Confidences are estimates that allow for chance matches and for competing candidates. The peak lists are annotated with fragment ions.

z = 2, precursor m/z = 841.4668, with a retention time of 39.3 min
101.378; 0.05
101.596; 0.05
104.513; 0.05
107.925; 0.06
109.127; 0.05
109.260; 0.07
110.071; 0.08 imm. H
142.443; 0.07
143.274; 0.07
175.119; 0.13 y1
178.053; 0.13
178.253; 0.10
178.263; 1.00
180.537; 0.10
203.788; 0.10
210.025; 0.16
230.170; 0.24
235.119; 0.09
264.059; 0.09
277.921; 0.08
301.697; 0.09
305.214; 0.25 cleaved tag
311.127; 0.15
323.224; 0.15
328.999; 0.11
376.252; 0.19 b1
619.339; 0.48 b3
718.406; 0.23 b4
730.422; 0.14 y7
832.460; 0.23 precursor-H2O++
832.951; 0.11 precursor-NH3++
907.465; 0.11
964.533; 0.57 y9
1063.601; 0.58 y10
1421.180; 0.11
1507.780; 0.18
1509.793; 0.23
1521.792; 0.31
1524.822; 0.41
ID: (+304.21)-AQDVPHSLLQGGR
Posterior probability: 90%
Chemical formula: C66[13C]7H121N21[15N]2O22
Theoretical neutral mass: 1680.9232 Da
Explained intensity: 40%
Backbone bonds with an ion: 5 of 12
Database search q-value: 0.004
Protein: Nestin (Nes, Q6P5H2)
Organism: Mus musculus
Precursor neutral mass: 1680.919 Da

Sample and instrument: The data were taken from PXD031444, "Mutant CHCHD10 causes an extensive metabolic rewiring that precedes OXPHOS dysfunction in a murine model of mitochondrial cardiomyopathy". Sampled organism(s): Mus musculus. Conditions of this sample: material: heart. Peptides were generated by digestion with trypsin. How were the spectra acquired? On Orbitrap Fusion Lumos, using HCD.